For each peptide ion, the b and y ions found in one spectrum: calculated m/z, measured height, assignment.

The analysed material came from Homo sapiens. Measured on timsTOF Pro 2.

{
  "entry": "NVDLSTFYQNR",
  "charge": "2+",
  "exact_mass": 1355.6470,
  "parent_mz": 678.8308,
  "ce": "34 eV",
  "mz": [214.1186,289.1619,329.1456,442.2296,529.2617,580.2838,727.3522,828.3999,915.4319,1028.5160,1143.5430],
  "intensity": [40,28,100,25,15,79,5,21,23,27,52],
  "label": ["b2","y2","b3","b4","b5","y4","y5","y6","y7","y8","y9"]
}

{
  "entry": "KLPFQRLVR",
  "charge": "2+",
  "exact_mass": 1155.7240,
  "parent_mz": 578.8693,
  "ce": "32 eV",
  "mz": [242.1863,387.2714,818.4995,883.5512,915.5523,982.6196,1028.6364],
  "intensity": [52,58,21,100,67,98,44],
  "label": ["b2","y3","y6","b7","y7","b8","y8"]
}

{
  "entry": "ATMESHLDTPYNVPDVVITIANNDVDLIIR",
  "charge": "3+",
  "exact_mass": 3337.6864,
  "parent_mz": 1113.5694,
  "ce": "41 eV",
  "mz": [288.2030,401.2871,514.3712,628.3539,629.3981,678.8777,843.4935,885.9038,935.4380,957.5364,991.9800,1071.5793,1134.5645,1142.6165,1255.7004,1355.6550,1413.1686,1459.6522,1469.8323,1583.8081],
  "intensity": [62,27,48,100,30,12,14,12,62,81,41,26,57,68,15,26,79,28,26,17],
  "label": ["y2","y3","y4","y11++","y5","y12++","y7","b16++","b17++","y8","b18++","y9","b21++","y10","y11","b25++","b26++","b13","y13","y28++"]
}